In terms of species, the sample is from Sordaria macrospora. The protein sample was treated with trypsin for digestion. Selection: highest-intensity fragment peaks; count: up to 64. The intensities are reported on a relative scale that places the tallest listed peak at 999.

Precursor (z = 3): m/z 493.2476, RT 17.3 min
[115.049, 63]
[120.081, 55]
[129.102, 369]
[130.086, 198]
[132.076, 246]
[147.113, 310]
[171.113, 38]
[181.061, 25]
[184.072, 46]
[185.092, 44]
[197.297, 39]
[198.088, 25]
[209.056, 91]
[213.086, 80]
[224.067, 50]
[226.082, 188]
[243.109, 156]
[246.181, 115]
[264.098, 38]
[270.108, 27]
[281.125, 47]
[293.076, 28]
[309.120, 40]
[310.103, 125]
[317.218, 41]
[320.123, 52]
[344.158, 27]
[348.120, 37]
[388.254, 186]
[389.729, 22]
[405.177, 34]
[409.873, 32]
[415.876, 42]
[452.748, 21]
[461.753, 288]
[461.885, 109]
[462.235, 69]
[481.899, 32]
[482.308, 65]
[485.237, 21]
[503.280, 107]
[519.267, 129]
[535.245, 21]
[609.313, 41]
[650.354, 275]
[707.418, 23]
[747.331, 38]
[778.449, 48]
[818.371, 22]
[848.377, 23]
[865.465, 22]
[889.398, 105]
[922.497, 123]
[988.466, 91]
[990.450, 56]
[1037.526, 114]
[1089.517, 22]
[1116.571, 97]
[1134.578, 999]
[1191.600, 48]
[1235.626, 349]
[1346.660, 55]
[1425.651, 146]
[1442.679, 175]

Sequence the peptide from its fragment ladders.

The precursor at m/z 493.2476 with charge 3+ has a neutral mass of 1476.721 Da.

y series from the C-terminal end, starting value H2O + H+ (19.018):
y1 147.113: +128.095 = K
y2 246.181: +99.068 = V
y3 317.218: +71.037 = A
y4 388.254: +71.036 = A
y5 503.280: +115.026 = D
y6 650.354: +147.074 = F
y7 778.449: +128.095 = K
y9 922.497: +144.048 = a gap that may be G + S (this step gives no order)
y10 1037.526: +115.029 = D
y11 1134.578: +97.052 = P
y12 1235.626: +101.048 = T
Between the last y ion and the whole peptide (MH+): 242.10 = a gap that may be N + Q (this step gives no order)

From the N-terminus, the b series, with one proton (1.007) as its origin:
b2 243.109: +242.102 = a gap that may be N + Q (this step gives no order)
b3 344.158: +101.049 = T

Combined: [gap 242.102]TPD[gap 144.048]KFDAAVK. These steps give only the mass of each gap.

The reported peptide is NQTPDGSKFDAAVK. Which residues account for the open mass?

Gap 242.102 -> NQ (242.102)
Gap 144.048 -> GS (144.053)
The whole peptide comes to 1476.721 Da, against 1476.721 measured.

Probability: 0.99
Ions assigned:
y1	147.11
y2	246.18
y3	317.22
y4	388.25
y5	503.28
y6	650.35
y7	778.45
y7²⁺	389.73
y9	922.50
y9²⁺	461.75
y10	1037.53
y10²⁺	519.27
y11	1134.58
y12	1235.63
b2	243.11
b3	344.16
y1-H2O	129.10
y1-NH3	130.09
y9-H2O²⁺	452.75
y11-H2O	1116.57
y12-H2O²⁺	609.31
y13-NH3	1346.66
b2-NH3	226.08
internal AV	171.11
internal PD-CO	185.09
internal PD	213.09
internal PDG	270.11
internal FDAA	405.18
internal KFDA	462.24
internal PDGSK	485.24
Imm-F	120.08